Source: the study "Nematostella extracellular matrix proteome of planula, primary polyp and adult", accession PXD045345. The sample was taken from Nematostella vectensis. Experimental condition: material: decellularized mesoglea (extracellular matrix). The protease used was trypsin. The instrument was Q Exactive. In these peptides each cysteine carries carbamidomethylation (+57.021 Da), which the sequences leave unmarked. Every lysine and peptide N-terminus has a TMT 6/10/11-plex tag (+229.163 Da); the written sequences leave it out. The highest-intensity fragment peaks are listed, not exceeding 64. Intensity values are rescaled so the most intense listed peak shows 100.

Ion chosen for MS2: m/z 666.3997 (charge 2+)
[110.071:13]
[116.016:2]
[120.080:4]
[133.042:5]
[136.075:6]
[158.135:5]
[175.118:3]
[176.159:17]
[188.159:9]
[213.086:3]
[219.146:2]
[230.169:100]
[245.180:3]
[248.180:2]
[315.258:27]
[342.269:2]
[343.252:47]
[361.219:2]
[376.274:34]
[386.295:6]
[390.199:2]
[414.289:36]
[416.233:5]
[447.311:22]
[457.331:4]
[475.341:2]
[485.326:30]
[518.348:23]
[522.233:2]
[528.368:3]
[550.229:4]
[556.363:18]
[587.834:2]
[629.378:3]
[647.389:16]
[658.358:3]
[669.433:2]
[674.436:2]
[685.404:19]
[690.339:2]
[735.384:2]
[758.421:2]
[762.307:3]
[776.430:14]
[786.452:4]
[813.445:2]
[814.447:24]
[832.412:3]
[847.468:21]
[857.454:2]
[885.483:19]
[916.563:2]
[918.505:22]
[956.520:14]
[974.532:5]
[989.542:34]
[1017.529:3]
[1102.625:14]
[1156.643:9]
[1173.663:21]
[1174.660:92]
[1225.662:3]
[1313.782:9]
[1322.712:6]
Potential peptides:
#1 LAAAEEAAK 99%
Modifications: only the fixed ones
Elemental formula: C53[13C]8H104N12[15N]2O18
Calculated mass: 1330.7862 Da
Mass error: -1.0 ppm
Explained intensity: 66%
Bond coverage: 8 of 8
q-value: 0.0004
Species: Nematostella vectensis
Precursor neutral mass: 1330.785 Da
Residues the ladder does not order: none
Annotated peaks: 230.17 -> cleaved tag, 315.26 -> a1, 343.25 -> b1, 376.27 -> y1, 386.30 -> a2, 414.29 -> b2, 447.31 -> y2, 457.33 -> a3, 485.33 -> b3, 518.35 -> y3, 528.37 -> a4, 556.36 -> b4, 629.38 -> y4-18, 647.39 -> y4, 685.40 -> b5, 758.42 -> y5-18, 776.43 -> y5, 786.45 -> a6, 814.45 -> b6, 847.47 -> y6, 885.48 -> b7, 918.51 -> y7, 956.52 -> b8, 989.54 -> y8